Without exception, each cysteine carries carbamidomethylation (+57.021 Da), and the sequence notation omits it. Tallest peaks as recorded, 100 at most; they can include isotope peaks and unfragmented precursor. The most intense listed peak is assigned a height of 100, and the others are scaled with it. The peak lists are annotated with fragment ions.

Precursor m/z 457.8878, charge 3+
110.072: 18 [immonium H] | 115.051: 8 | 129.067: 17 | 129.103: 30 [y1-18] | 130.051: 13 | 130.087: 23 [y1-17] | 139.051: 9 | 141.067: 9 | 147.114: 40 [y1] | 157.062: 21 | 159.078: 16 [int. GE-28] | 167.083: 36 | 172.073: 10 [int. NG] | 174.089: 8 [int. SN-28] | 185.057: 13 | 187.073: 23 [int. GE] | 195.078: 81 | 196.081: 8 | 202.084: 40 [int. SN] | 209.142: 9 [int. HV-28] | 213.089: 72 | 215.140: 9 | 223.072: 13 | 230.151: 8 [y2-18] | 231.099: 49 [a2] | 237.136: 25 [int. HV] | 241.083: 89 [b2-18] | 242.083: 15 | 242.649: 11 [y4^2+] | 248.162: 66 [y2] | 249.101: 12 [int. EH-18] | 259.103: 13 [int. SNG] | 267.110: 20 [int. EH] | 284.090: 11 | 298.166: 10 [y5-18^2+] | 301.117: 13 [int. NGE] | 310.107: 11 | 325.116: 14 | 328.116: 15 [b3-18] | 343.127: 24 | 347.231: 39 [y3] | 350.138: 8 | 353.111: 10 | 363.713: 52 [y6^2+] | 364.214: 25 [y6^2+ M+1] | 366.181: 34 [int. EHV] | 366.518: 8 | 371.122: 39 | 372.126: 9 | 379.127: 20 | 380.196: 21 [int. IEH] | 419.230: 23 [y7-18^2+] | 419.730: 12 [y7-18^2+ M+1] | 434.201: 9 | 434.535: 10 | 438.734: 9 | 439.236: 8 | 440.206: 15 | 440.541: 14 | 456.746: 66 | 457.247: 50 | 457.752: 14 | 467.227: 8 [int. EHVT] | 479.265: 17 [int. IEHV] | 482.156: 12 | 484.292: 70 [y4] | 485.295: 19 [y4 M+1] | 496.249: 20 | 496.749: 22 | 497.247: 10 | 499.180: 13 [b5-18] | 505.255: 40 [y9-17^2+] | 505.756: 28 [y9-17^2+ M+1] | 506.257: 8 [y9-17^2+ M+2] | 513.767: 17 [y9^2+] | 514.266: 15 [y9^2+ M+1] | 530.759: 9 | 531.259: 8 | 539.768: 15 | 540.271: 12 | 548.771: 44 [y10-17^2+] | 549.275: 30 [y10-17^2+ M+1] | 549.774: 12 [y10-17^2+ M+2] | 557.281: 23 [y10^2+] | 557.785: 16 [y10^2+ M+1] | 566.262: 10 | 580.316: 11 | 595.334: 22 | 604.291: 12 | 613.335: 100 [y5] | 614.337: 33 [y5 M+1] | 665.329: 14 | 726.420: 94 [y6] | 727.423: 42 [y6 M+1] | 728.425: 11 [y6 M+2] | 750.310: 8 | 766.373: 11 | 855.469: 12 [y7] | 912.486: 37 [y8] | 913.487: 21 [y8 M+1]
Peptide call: Q(+0.98)ESNGEIEHVTK (prob. 0.95)
PTMs: deamidation on Q1 | Chemical formula: C56H90N16O24 | Theoretical neutral mass: 1370.6314 Da | Error: +7.4 ppm | Explained intensity: 63% | Backbone bonds with an ion: 10 of 11 | Protein: Condensin-2 complex subunit D3 (NCAPD3, P42695) | Protein positions: 1399-1410

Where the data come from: The sample derives from Homo sapiens. Fragmentation type: HCD.